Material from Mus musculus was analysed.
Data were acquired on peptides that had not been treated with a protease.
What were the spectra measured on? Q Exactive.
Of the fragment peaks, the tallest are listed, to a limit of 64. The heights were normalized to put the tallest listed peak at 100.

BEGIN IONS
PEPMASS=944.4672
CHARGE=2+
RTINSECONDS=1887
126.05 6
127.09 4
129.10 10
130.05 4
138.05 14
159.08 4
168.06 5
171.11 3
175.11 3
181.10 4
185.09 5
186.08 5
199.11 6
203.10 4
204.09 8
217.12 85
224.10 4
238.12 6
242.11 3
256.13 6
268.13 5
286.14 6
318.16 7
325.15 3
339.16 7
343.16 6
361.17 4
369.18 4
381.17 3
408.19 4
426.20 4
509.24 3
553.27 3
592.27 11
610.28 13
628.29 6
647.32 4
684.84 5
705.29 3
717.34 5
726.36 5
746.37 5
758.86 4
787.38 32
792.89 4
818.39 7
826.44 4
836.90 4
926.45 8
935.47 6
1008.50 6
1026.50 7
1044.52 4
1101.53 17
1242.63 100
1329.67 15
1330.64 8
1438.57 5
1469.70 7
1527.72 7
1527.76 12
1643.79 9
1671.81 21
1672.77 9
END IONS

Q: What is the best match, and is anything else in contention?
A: TTTGPTSPTTRPPSTSTPT
Conf.: 0.99

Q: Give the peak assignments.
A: int. TG (159.08); a2 (175.11); b2-H2O (185.09); y2-H2O (199.11); b2 (203.10); y2 (217.12); int. TGP-H2O (238.12); int. TGP (256.13); b3-H2O (286.14); y3 (318.16); b4-H2O (343.16); b4 (361.17); b7-H2O (628.29); y8 (787.38); y16++ (792.89); y9-NH3 (926.45); p-H2O++ (935.47); y10-H2O (1026.50); y10 (1044.52); b11 (1101.53); y12 (1242.63); y13 (1329.67); y15 (1527.76); b17 (1671.81)

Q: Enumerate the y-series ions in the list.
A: y2, y3, y8, y10, y12, y13, y15 and y16.

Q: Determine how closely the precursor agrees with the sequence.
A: Compared with the calculated m/z (944.4684), the error amounts to -1.2 ppm.

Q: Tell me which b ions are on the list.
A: b2, b4, b11 and b17.

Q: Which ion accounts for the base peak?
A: The peak at m/z 1242.63 is the ion y12, which here means the last 12 residues (PTTRPPSTSTPT), charge 1+.